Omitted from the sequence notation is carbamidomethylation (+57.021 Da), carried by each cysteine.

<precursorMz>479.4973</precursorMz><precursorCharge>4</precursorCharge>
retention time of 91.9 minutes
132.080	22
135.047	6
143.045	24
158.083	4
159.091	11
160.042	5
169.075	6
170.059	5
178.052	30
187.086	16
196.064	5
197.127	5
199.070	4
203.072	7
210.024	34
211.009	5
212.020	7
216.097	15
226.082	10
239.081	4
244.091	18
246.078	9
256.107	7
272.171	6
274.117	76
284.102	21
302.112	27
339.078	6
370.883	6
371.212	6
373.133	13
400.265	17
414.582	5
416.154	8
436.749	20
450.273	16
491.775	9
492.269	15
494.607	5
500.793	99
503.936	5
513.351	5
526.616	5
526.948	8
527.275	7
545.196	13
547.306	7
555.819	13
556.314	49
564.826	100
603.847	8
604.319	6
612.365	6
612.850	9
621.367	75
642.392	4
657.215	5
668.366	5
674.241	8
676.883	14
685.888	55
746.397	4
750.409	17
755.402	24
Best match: DWNEELQTTRELPRK, probability 0.99
Formula: C82H131N25O28
Calculated mass: 1913.9595 Da
Precursor error: +0.3 ppm
Intensity explained: 66%
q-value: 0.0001
Measured neutral mass: 1913.960 Da
Residues whose order the peaks leave open: D1-W2, T9-R10, P13-K15
Fragment annotation:
  159.091 W immonium
  216.097 internal NE-28
  226.082 internal NE-18
  244.091 internal NE
  274.117 a2
  284.102 b2-18
  302.112 b2
  373.133 internal NEE
  400.265 y3
  414.582 y10(3+)
  416.154 b3
  450.273 y7(2+)
  500.793 y8(2+)
  513.351 y4
  545.196 b4
  555.819 y9-18(2+)
  556.314 y9-17(2+)
  564.826 y9(2+)
  612.365 y10-18(2+)
  612.850 y10-17(2+)
  621.367 y10(2+)
  642.392 y5
  657.215 b5-17
  674.241 b5
  676.883 y11-18(2+)
  685.888 y11(2+)
  750.409 y12(2+)

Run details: Species listed for the study: Homo sapiens and Mus musculus. The digest was prepared with trypsin. These spectra were measured on Q Exactive.